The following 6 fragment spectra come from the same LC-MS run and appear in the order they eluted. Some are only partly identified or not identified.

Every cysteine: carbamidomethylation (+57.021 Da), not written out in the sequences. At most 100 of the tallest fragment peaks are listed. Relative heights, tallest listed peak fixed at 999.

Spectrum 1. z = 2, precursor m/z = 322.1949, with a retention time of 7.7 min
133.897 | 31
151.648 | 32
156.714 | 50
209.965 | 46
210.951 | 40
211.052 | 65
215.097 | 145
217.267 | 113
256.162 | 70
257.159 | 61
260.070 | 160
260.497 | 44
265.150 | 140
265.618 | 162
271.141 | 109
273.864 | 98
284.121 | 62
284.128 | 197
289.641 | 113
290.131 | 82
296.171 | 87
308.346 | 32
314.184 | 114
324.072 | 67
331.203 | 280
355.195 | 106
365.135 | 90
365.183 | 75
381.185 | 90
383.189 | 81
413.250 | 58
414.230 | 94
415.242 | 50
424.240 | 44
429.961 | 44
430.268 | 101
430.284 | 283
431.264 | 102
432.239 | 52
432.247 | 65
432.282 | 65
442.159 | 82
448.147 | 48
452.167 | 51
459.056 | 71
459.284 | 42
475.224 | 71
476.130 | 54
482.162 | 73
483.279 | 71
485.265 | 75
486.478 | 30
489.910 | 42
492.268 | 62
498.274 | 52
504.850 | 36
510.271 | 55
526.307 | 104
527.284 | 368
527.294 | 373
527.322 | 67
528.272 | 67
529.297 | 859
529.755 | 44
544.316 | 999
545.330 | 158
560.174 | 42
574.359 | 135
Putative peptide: not identified

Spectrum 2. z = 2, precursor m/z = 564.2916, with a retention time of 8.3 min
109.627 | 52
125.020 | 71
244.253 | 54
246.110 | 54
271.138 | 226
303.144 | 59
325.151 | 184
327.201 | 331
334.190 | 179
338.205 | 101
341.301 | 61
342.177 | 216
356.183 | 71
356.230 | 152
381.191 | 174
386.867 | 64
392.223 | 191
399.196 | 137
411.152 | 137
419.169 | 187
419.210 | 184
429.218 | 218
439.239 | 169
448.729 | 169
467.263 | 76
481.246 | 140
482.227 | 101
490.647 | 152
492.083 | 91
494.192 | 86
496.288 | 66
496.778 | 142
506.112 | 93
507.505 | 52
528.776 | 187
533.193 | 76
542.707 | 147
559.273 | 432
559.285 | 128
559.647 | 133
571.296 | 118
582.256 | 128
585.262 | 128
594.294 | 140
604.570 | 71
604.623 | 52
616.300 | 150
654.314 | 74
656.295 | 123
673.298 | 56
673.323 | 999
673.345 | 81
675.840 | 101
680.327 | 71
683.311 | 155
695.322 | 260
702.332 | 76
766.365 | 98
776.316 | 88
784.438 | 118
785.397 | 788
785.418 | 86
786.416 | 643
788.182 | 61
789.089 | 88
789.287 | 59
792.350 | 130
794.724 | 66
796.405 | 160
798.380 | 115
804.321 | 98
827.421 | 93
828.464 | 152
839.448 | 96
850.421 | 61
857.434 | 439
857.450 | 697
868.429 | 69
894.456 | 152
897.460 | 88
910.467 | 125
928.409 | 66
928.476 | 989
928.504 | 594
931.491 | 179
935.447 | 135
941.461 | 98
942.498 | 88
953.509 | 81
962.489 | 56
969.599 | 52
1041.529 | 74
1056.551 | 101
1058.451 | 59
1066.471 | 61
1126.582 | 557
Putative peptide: unassigned

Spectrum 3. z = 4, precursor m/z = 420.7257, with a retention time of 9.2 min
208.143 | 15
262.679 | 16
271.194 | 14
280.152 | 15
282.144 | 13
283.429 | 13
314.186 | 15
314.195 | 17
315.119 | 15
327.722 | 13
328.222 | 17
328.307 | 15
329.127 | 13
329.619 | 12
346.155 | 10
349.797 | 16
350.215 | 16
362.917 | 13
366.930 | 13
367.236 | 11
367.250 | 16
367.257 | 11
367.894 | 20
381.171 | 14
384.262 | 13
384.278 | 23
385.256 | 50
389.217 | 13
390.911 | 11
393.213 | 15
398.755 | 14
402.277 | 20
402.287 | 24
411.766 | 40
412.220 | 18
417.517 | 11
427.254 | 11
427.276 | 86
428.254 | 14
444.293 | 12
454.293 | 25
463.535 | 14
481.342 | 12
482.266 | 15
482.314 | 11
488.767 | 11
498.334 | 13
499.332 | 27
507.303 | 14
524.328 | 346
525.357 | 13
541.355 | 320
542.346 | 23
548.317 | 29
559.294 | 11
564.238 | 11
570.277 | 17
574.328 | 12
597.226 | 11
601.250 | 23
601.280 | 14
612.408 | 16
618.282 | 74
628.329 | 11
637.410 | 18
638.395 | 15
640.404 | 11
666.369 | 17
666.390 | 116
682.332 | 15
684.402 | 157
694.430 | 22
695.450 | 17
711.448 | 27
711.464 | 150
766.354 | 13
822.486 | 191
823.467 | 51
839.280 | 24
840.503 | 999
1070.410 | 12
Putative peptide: no confident match

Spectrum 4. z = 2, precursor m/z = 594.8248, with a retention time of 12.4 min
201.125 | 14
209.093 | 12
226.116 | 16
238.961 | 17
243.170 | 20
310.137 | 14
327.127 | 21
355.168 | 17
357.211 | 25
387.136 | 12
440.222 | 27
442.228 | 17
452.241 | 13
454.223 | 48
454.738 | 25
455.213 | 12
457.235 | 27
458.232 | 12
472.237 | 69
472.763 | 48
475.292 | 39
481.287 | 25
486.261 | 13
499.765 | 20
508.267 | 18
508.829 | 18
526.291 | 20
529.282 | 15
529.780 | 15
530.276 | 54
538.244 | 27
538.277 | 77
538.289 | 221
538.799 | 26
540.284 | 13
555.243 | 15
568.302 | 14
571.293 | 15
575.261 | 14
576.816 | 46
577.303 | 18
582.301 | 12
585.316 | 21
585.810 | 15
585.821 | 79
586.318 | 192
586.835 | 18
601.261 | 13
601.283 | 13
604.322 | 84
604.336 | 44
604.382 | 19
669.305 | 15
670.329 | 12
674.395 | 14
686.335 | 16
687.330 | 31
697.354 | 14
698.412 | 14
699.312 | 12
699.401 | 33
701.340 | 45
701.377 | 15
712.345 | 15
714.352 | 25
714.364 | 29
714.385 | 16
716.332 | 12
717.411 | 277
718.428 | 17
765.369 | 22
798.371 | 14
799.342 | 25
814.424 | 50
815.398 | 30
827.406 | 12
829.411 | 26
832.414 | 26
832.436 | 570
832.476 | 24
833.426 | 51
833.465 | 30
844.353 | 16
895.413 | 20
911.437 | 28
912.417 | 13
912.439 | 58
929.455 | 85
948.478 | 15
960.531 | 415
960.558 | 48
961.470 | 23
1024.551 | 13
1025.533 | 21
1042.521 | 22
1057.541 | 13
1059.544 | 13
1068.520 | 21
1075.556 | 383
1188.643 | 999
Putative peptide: unknown

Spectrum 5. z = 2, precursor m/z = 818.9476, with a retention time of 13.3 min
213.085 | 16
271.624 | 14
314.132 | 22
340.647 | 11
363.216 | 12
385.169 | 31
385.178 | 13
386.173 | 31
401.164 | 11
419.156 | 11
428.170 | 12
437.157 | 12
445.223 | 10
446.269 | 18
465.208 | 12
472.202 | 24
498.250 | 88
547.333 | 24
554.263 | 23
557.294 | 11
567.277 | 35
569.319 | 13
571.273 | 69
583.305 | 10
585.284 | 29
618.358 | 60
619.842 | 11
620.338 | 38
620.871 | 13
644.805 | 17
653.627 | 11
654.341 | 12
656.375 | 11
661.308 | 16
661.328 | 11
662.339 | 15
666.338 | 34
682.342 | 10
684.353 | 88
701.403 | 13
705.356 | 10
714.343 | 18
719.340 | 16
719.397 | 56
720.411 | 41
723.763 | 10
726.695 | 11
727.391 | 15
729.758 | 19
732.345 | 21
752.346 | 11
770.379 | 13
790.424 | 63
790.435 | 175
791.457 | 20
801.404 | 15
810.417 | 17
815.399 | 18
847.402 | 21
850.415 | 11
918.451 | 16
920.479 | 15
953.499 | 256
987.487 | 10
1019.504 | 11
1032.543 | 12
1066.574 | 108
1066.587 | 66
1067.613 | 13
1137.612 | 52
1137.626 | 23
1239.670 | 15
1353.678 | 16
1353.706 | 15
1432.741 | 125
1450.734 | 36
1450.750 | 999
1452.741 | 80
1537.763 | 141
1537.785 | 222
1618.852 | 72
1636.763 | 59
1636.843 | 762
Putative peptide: unknown

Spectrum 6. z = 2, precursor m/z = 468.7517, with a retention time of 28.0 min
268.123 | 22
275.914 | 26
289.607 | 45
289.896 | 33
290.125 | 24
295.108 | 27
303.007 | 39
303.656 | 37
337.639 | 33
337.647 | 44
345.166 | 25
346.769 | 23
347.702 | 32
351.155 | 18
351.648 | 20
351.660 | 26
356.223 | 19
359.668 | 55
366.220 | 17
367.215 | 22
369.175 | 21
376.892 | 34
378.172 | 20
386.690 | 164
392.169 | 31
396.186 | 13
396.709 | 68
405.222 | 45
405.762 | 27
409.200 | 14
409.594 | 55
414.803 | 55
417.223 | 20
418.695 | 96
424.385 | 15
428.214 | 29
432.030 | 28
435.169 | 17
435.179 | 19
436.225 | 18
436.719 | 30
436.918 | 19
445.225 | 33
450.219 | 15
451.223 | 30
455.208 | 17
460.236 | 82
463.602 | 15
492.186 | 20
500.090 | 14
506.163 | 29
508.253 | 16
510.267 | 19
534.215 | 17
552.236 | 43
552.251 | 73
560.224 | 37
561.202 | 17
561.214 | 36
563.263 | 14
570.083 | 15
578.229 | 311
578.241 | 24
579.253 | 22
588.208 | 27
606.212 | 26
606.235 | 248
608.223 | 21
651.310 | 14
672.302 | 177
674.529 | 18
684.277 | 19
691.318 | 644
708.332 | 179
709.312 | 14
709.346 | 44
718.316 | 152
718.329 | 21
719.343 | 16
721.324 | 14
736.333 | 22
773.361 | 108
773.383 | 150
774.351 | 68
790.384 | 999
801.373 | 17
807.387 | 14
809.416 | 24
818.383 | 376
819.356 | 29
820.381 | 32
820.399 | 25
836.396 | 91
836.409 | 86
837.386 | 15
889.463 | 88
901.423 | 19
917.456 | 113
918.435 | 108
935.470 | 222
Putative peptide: no peptide assigned

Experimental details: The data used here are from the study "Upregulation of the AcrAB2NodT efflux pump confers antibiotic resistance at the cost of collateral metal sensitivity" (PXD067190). Species of origin: Caulobacter vibrioides. Exponential cultures treated 1 h with 190 µM CuSO4, fixed in paraformaldehyde, lysed by cell disruption with SDS; FASP digestion; nanoElute C18 nano-LC on timsTOF Pro with PASEF acquisition. Sample details: material: whole cells (total protein fraction). Protease for the digest: trypsin. These spectra were measured on timsTOF Pro.